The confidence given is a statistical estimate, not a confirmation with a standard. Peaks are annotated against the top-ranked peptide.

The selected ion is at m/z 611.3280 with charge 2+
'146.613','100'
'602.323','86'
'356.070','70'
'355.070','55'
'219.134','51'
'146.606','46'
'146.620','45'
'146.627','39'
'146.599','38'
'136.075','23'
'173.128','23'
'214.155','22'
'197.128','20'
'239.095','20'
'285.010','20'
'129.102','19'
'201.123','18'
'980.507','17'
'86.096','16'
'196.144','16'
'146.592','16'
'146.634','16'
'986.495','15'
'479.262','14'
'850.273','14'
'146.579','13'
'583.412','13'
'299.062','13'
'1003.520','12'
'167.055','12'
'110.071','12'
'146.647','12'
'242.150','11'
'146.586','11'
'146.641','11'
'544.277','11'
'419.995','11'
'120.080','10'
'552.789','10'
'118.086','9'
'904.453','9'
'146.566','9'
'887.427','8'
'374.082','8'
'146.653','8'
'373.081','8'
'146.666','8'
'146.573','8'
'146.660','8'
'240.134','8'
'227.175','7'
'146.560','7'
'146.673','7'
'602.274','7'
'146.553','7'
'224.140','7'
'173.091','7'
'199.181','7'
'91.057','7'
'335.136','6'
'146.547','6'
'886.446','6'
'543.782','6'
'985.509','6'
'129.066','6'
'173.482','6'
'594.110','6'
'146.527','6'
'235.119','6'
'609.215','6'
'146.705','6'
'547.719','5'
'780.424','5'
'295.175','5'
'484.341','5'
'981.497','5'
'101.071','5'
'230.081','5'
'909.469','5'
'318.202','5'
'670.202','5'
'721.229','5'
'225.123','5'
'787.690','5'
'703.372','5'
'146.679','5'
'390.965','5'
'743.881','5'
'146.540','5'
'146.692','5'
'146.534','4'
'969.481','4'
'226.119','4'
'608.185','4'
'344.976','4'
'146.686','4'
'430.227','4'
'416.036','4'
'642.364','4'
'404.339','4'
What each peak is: {"86.096": "immonium L/I", "101.071": "a1", "118.086": "y1", "136.075": "immonium Y", "201.123": "y2-18", "214.155": "a2", "219.134": "y2", "224.140": "b2-18", "225.123": "b2-17", "242.150": "b2", "295.175": "b3-18", "318.202": "y3", "335.136": "int. NGY", "543.782": "b10-18^2", "544.277": "b10-17^2", "552.789": "b10^2", "602.323": "precursor-18^2", "780.424": "y7", "886.446": "b8-18", "887.427": "b8-17", "904.453": "b8", "909.469": "y8", "980.507": "y9", "985.509": "b9-18", "986.495": "b9-17", "1003.520": "b9"}
Putative IDs: {"QLAEKNGYVTV": "99%"}
Elemental formula: C54H88N14O18
Monoisotopic mass: 1220.6401 Da
Share of listed intensity explained: 28%
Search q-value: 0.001
Source protein: Vacuolar-sorting protein SNF8 (SNF8, Q96H20)
Species: Homo sapiens
Measured neutral mass: 1220.641 Da

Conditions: Sample species: Homo sapiens. Sample conditions: run type: fraction series; strain: SK-N-MC expressing HLA-A*02:01; material: cells; health: Ewing sarcoma; treatment: interferon gamma; dose: 100 IU/mL; time: 24 h; extract: HLA class I peptides (bb7.2 immunoprecipitation); fraction: 6. The peptides were analyzed without enzymatic digestion. Spectra from Orbitrap Fusion, fragmentation method HCD.